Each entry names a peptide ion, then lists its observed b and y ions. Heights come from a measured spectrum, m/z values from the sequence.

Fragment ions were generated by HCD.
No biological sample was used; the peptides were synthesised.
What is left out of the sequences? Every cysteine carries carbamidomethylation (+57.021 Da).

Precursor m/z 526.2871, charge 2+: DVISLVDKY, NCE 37
182.081,10 [y(1)]
215.103,100 [b(2)]
310.176,59 [y(2)]
328.187,20 [b(3)]
415.219,30 [b(4)]
425.203,57 [y(3)]
524.271,33 [y(4)]
528.303,7 [b(5)]
637.356,21 [y(5)]
724.388,58 [y(6)]
837.472,31 [y(7)]

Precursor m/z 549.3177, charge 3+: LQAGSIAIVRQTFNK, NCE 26
147.113,2 [y(1)]
242.150,20 [b(2)]
261.156,2 [y(2)]
313.187,3 [b(3)]
503.296,1 [y(8)++]
538.814,4 [y(9)++]
595.356,2 [y(10)++]
638.872,3 [y(11)++]
667.383,18 [y(12)++]
702.902,100 [y(13)++]
766.931,11 [y(14)++]
892.500,2 [y(7)]
1005.584,1 [y(8)]
1076.621,2 [y(9)]

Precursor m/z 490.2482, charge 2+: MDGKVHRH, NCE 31
156.077,46 [y(1)]
247.075,9 [b(2)]
274.656,4 [y(4)++]
304.096,4 [b(3)]
312.178,21 [y(2)]
338.704,7 [y(5)++]
367.214,100 [y(6)++]
412.713,8 [b(7)++]
424.728,33 [y(7)++]
432.191,5 [b(4)]
449.237,50 [y(3)]
531.260,14 [b(5)]
548.305,58 [y(4)]
668.318,5 [b(6)]
676.400,4 [y(5)]
733.422,18 [y(6)]
824.420,12 [b(7)]
848.449,15 [y(7)]

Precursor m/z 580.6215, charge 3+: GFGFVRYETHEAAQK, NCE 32
147.113,22 [y(1)]
205.097,20 [b(2)]
262.119,10 [b(3)]
275.171,6 [y(2)]
342.177,11 [y(6)++]
346.208,8 [y(3)]
392.701,9 [y(7)++]
409.187,3 [b(4)]
417.246,13 [y(4)]
529.259,3 [b(9)++]
546.288,17 [y(5)]
597.788,11 [b(10)++]
616.805,6 [y(10)++]
662.309,20 [b(11)++]
664.357,3 [b(6)]
666.339,13 [y(11)++]
683.347,7 [y(6)]
697.828,23 [b(12)++]
733.347,12 [b(13)++]
739.873,12 [y(12)++]
768.384,100 [y(13)++]
784.395,6 [y(7)]
797.376,6 [b(14)++]
827.420,3 [b(7)]
913.437,2 [y(8)]
956.462,11 [b(8)]
1057.510,9 [b(9)]
1076.501,2 [y(9)]
1194.569,2 [b(10)]

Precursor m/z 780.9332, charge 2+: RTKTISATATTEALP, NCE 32
116.071,46 [y(1)]
229.155,24 [y(2)]
386.251,5 [b(3)]
465.772,15 [b(9)++]
516.296,13 [b(10)++]
566.820,19 [b(11)++]
600.383,14 [b(5)]
631.330,80 [y(6)]
666.859,100 [b(13)++]
687.415,8 [b(6)]
723.402,19 [b(14)++]
758.452,12 [b(7)]
859.500,12 [b(8)]
930.537,28 [b(9)]
1031.584,18 [b(10)]
1261.675,14 [b(12)]
1332.712,36 [b(13)]
1445.796,16 [b(14)]

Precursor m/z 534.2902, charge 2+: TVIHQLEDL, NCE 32
132.102,91 [y(1)]
201.123,97 [b(2)]
247.129,100 [y(2)]
451.266,39 [b(4)]
579.325,68 [b(5)]
692.409,50 [b(6)]
754.373,10 [y(6)]
821.452,49 [b(7)]
867.457,27 [y(7)]
936.479,73 [b(8)]

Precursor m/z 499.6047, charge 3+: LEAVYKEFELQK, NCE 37
147.113,47 [y(1)]
243.134,100 [b(2)]
275.171,30 [y(2)]
314.171,23 [b(3)]
388.255,39 [y(3)]
413.239,2 [b(4)]
417.224,2 [b(7)++]
461.256,26 [y(7)++]
517.298,23 [y(4)]
542.787,30 [y(8)++]
592.322,15 [y(9)++]
627.840,19 [y(10)++]
664.366,47 [y(5)]
692.361,7 [y(11)++]
793.409,88 [y(6)]
833.440,2 [b(7)]
921.504,57 [y(7)]
980.509,6 [b(8)]
1084.567,44 [y(8)]
1109.551,5 [b(9)]
1183.636,4 [y(9)]

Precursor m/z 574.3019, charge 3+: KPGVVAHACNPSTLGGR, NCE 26
175.119,4 [y(1)]
226.155,7 [b(2)]
289.162,5 [y(3)]
344.193,14 [y(7)++]
345.208,15 [b(7)++]
380.727,11 [b(8)++]
382.245,2 [b(4)]
401.214,3 [y(8)++]
402.246,4 [y(4)]
460.742,13 [b(9)++]
481.230,2 [y(9)++]
503.294,8 [y(5)]
516.748,4 [y(10)++]
517.764,36 [b(10)++]
552.350,3 [b(6)]
566.290,5 [b(11)++]
585.278,6 [y(11)++]
590.326,7 [y(6)]
609.806,6 [b(12)++]
620.796,5 [y(12)++]
660.330,2 [b(13)++]
670.330,6 [y(13)++]
687.378,43 [y(7)]
689.409,9 [b(7)]
716.872,1 [b(14)++]
745.383,1 [b(15)++]
748.375,27 [y(15)++]
760.446,3 [b(8)]
796.902,100 [y(16)++]
801.421,13 [y(8)]
920.477,2 [b(9)]
961.452,12 [y(9)]
1032.489,8 [y(10)]
1034.520,5 [b(10)]
1169.548,3 [y(11)]
1240.585,1 [y(12)]

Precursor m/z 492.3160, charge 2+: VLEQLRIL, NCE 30
132.102,3 [y(1)]
213.160,32 [b(2)]
245.186,3 [y(2)]
342.202,3 [b(3)]
370.227,2 [b(6)++]
401.287,9 [y(3)]
442.782,3 [y(7)++]
514.371,15 [y(4)]
642.430,31 [y(5)]
739.446,5 [b(6)]
771.472,100 [y(6)]
884.556,21 [y(7)]

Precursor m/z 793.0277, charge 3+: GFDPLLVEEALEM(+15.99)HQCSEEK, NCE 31
147.113,22 [y(1)]
205.097,79 [b(2)]
276.155,21 [y(2)]
320.124,44 [b(3)]
405.198,6 [y(3)]
417.177,15 [b(4)]
459.193,4 [y(7)++]
492.230,16 [y(4)]
530.261,12 [b(5)]
532.710,6 [y(8)++]
597.232,6 [y(9)++]
643.345,19 [b(6)]
652.261,27 [y(5)]
653.774,7 [y(10)++]
689.292,20 [y(11)++]
742.413,8 [b(7)]
753.814,20 [y(12)++]
780.319,23 [y(6)]
818.335,58 [y(13)++]
867.869,100 [y(14)++]
917.378,33 [y(7)]
924.411,91 [y(15)++]
980.953,25 [y(16)++]
1029.479,56 [y(17)++]
1064.414,20 [y(8)]
1086.993,17 [y(18)++]
1193.456,24 [y(9)]
1306.540,17 [y(10)]
1377.577,14 [y(11)]
1506.620,11 [y(12)]
1635.662,10 [y(13)]
1734.731,7 [y(14)]

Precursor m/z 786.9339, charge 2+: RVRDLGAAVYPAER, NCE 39
175.119,100 [y(1)]
256.177,6 [b(2)]
304.162,7 [y(2)]
375.199,2 [y(3)]
384.727,2 [b(7)++]
412.278,14 [b(3)]
420.246,15 [b(8)++]
469.780,12 [b(9)++]
472.251,23 [y(4)]
527.305,10 [b(4)]
551.312,10 [b(10)++]
599.838,4 [b(11)++]
635.315,14 [y(5)]
659.349,7 [y(12)++]
699.878,8 [b(13)++]
708.883,23 [y(13)++]
734.383,9 [y(6)]
805.420,12 [y(7)]
839.485,2 [b(8)]
876.457,6 [y(8)]
933.479,19 [y(9)]
938.553,4 [b(9)]
1046.563,48 [y(10)]
1101.616,5 [b(10)]
1161.590,23 [y(11)]
1269.706,2 [b(12)]
1317.691,2 [y(12)]
1398.749,5 [b(13)]
1416.759,3 [y(13)]

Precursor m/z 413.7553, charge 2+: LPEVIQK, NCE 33
147.113,19 [y(1)]
211.144,6 [b(2)]
244.166,1 [y(4)++]
275.171,22 [y(2)]
340.187,5 [b(3)]
357.213,100 [y(6)++]
388.255,22 [y(3)]
439.255,23 [b(4)]
487.324,30 [y(4)]
552.339,1 [b(5)]
616.366,42 [y(5)]
713.419,41 [y(6)]

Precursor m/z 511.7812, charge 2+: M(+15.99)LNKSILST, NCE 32
120.066,83 [y(1)]
207.098,98 [y(2)]
261.127,32 [b(2)]
295.652,2 [b(5)++]
320.182,4 [y(3)]
352.194,3 [b(6)++]
375.170,17 [b(3)]
381.721,3 [y(7)++]
452.252,4 [b(8)++]
503.265,20 [b(4)]
590.297,48 [b(5)]
648.393,4 [y(6)]
703.381,100 [b(6)]
762.436,12 [y(7)]
816.465,44 [b(7)]
875.520,3 [y(8)]
903.497,5 [b(8)]

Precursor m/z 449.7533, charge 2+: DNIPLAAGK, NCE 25
204.134,3 [y(2)]
230.077,83 [b(2)]
275.171,4 [y(3)]
278.676,5 [y(6)++]
335.218,2 [y(7)++]
343.161,8 [b(3)]
346.208,6 [y(4)]
459.293,7 [y(5)]
556.345,100 [y(6)]
669.429,8 [y(7)]